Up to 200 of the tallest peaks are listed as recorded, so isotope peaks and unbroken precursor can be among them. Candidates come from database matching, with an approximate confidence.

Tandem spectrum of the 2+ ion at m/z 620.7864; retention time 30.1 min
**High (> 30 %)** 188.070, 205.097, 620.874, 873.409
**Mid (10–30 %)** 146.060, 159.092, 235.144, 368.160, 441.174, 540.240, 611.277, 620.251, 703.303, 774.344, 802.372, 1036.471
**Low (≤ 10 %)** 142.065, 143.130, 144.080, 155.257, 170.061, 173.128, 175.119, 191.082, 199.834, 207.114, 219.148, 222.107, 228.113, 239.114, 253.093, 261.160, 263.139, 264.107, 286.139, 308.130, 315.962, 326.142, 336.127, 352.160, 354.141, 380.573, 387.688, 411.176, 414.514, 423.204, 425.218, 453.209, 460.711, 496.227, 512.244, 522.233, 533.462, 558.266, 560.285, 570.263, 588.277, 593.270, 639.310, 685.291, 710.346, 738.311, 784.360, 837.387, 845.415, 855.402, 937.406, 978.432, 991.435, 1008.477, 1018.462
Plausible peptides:
1. YVSTHDVAYW [98%]
Molecular formula: C59H77N13O17
Calculated mass: 1239.5560 Da
Mass error: +1.8 ppm
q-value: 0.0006
Neutral mass: 1239.558 Da
Order not shown by the fragments: Y1-V2, S3-H5
Peak labels:
Imm-W: 159.092
y1: 205.097
a2: 235.144
internal-TH: 239.114
internal-HD: 253.093
b2: 263.139
internal-DVA: 286.139
internal-THD-H2O: 336.127
internal-HDV: 352.160
internal-THD: 354.141
y2: 368.160
internal-STHD: 441.174
internal-THDV: 453.209
a5: 560.285
b5-H2O: 570.263
b5: 588.277
b6-H2O: 685.291
b6: 703.303
b7-H2O: 784.360
b7: 802.372
a8: 845.415
b8-H2O: 855.402
b8: 873.409
y8: 978.432
a9: 1008.477
b9-H2O: 1018.462
b9: 1036.471

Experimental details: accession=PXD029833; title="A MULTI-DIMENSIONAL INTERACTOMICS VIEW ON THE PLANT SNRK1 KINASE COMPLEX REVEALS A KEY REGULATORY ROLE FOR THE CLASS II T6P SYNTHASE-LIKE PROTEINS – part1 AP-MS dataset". The analysed material came from Arabidopsis thaliana. GSrhino tag affinity purification on IgG magnetic beads from total protein extracts (some with DSP cross-linking or digitonin, or TAP), on-bead or in-solution Trypsin/Lys-C digestion, label-free LC-MS/MS on LTQ Orbitrap Velos or Q Exactive. Protein cleavage by trypsin.